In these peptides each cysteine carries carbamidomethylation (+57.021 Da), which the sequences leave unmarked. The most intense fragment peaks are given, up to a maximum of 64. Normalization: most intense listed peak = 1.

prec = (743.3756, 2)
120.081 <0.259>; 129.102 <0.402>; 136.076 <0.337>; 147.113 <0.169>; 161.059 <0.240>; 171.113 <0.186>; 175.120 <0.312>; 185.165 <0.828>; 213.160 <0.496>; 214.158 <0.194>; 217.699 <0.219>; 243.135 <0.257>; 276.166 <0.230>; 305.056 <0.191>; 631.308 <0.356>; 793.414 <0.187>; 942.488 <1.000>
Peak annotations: y1 +R 175.120; y2 +T 276.166; y5 +PEE 631.308; y8 +PLT 942.488; b2 +VL 213.160; a2 185.165; LE internal 243.135
Peptide matches:
- VLESDPLTPEETR [0.90]
Precursor error: +0.5 ppm | Intensity explained: 59% | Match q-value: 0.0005 | Neutral mass: 1484.737 Da | Residues the ladder does not order: V1-L2, E3-D5, P6-T8, P9-E11

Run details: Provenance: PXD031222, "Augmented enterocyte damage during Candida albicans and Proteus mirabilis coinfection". The study's record names Candida albicans and Proteus mirabilis HI4320. Experimental condition: strain: HI4320; medium: KBM cell culture medium; treatment: none (unconditioned medium); time: 5 h. The digestion used trypsin. The measurements were made on Q Exactive HF.